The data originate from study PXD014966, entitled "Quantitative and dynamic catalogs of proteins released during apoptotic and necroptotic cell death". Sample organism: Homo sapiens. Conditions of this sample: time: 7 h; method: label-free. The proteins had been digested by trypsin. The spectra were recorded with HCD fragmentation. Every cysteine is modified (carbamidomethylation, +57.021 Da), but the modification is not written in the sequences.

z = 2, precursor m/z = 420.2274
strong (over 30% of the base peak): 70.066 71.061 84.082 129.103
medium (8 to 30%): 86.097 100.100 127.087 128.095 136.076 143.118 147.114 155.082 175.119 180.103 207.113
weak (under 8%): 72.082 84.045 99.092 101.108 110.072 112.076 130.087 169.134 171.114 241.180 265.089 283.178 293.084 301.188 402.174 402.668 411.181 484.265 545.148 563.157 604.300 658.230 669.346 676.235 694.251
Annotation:
- 84.045: imm(Q-17)
- 86.097: imm(L/I)
- 110.072: imm(H)
- 143.118: a2
- 171.114: b2
- 175.119: y1
- 484.265: y4
- 669.346: y6
Proposed peptide: GIGQATHR (0.90)
Chemical formula: C34H58N14O11 | Calculated monoisotopic mass: 838.4409 Da | Share of listed intensity explained: 17% | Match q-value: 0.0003 | Precursor neutral mass: 838.440 Da